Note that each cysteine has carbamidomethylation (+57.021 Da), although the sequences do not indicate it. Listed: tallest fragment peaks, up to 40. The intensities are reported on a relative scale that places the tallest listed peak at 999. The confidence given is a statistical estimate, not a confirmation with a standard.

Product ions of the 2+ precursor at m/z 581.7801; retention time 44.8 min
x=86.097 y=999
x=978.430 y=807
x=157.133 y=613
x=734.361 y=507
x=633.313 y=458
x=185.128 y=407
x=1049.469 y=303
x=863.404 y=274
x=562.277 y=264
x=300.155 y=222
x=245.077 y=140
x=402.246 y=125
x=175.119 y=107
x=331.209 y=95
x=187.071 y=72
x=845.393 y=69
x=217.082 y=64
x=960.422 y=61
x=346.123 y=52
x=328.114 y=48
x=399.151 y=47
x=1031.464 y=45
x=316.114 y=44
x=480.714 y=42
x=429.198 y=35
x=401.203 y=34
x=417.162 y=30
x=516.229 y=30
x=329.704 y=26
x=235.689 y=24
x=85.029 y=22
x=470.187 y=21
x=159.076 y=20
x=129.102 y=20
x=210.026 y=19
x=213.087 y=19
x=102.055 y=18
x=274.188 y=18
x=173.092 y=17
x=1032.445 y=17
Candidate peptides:
1) LADETACAGVR	confident, 99%
Chemical formula: C46H79N15O18S
Bond coverage: 10 of 10
From protein: Cytochrome c oxidase assembly factor 5 (Dmel\CG13018, Q4V429)
Location: 10-20
Stretches of unproven order: none
Fragment ions: 175.119 = y1; 274.188 = y2; 331.209 = y3; 402.246 = y4; 562.277 = y5; 633.313 = y6; 734.361 = y7; 863.404 = y8; 978.430 = y9; 1049.469 = y10; 185.128 = b2; 300.155 = b3; 429.198 = b4; 845.393 = y8-H2O; 960.422 = y9-H2O; 480.714 = y9-H2O++; 1031.464 = y10-H2O; 1032.445 = y10-NH3; 516.229 = y10-H2O++; 157.133 = a2; 401.203 = a4; 159.076 = int AD-CO; 173.092 = int TA; 187.071 = int AD; 217.082 = int DE-CO; 245.077 = int DE; 316.114 = int ADE; 328.114 = int DET-H2O; 346.123 = int DET; 417.162 = int ADET; 86.097 = immonium L/I; 102.055 = immonium E

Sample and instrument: Sample origin: Drosophila melanogaster. The protease used was trypsin. MS instrument: Q Exactive.